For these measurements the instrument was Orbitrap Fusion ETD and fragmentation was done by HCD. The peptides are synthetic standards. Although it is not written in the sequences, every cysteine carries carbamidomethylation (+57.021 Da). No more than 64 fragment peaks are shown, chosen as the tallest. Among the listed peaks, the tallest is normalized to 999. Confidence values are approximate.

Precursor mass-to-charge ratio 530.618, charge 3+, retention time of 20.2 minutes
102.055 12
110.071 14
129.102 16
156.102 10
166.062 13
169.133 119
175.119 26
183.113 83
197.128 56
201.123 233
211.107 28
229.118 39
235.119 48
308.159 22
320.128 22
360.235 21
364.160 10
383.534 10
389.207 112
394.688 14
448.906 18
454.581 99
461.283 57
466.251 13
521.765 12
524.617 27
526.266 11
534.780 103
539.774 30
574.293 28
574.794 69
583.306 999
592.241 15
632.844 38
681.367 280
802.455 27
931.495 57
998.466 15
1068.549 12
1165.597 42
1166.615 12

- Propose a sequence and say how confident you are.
  EVPVPHENNLTGKR (99%)

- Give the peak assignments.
  y(1) at 175.119, y(3) at 360.235, y(4) at 461.283, y(7) at 802.455, y(8) at 931.495, y(8)^2 at 466.251, y(9) at 1068.549, y(9)^2 at 534.780, y(10) at 1165.597, y(10)^2 at 583.306, y(11)^2 at 632.844, y(12)^2 at 681.367, y(12)^3 at 454.581, b(2) at 229.118, y(9)-NH3^2 at 526.266, y(10)-NH3^2 at 574.794, b(2)-H2O at 211.107, b(3)-H2O at 308.159, b(9)-H2O at 998.466, a(1) at 102.055, a(2) at 201.123, precursor-H2O^3 at 524.617, int. VP-CO at 169.133, int. VP at 197.128, int. PH at 235.119, int. PHE at 364.160, int. PHENN at 592.241, Imm-H at 110.071, y(10)+i at 1166.615